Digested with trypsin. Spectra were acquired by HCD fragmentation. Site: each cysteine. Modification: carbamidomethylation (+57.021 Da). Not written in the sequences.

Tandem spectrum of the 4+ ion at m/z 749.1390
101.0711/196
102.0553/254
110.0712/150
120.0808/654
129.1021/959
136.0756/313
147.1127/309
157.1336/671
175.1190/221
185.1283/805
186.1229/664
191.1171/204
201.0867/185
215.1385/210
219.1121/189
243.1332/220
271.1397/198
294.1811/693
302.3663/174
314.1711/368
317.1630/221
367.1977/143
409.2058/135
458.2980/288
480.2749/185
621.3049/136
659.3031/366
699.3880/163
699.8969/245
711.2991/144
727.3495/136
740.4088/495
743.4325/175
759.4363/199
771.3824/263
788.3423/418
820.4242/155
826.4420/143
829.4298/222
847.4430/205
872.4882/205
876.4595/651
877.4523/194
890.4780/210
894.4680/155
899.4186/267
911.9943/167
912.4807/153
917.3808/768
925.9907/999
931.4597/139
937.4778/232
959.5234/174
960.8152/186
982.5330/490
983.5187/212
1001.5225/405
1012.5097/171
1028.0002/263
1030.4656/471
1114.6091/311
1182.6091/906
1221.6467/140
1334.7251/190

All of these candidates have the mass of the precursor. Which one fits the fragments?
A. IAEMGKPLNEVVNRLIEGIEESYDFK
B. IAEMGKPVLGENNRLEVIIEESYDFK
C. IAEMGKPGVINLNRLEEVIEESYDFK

Result: B, IAEMGKPVLGENNRLEVIIEESYDFK. b and y ion matches: 12 for A, 16 for B and 12 for C.

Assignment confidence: 99%
Ions assigned:
- b17++, 925.9907
- y1-H2O, 129.1021
- y20++, 1182.6091
- b2, 185.1283
- y7, 917.3808
- y2, 294.1811
- a2, 157.1336
- internal-GK, 186.1229
- imm F, 120.0808
- b16++, 876.4595
- b18++, 982.5330
- y8, 1030.4656
- y6, 788.3423
- b3, 314.1711
- y5, 659.3031
- imm Y, 136.0756
- y1, 147.1127
- y17++, 1028.0002
- imm E, 102.0553
- internal-MGK, 317.1630
- internal-LE, 243.1332
- internal-LE-CO, 215.1385
- y25+++, 960.8152
- internal-AE, 201.0867
- b8, 826.4420
- y3, 409.2058
Probably mixed in: GAPRPPPSSPPLSIMGLMPLTK, 3+, precursor 748.75. Ions: y4 458.2980, y7 759.4363, b9 847.4430, y8 890.4780